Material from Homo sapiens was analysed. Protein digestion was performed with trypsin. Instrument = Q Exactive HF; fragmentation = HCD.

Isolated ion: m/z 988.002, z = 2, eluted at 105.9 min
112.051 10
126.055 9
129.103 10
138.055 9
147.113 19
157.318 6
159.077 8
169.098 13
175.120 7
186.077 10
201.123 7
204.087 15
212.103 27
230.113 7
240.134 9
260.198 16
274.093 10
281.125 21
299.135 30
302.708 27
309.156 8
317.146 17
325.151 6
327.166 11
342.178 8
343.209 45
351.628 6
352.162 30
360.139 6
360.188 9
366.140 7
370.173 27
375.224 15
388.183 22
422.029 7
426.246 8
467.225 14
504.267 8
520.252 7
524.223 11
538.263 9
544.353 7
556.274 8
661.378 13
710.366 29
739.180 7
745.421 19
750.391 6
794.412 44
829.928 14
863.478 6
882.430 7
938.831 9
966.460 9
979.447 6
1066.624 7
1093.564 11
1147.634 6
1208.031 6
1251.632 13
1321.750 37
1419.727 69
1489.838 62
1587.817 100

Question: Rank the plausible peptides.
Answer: ASASAPAPASATEILLT(ph)PAR (high)

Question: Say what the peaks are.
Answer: 175.120 (y1), 343.209 (y3), 524.223 (y4), 750.391 (y6), 863.478 (y7), 1093.564 (y9), 1251.632 (y11), 1419.727 (y13), 710.366 (y13^2+), 1587.817 (y15), 794.412 (y15^2+), 829.928 (y16^2+), 159.077 (b2), 230.113 (b3), 317.146 (b4), 388.183 (b5), 556.274 (b7), 882.430 (b11), 426.246 (y4-98), 1066.624 (y10-98), 1321.750 (y13-98), 661.378 (y13-98^2+), 1489.838 (y15-98), 745.421 (y15-98^2+), 212.103 (b3-18), 299.135 (b4-18), 370.173 (b5-18), 467.225 (b6-18), 538.263 (b7-18), 360.188 (a5), 169.098 (int AP), 240.134 (int APA), 327.166 (int ASAP)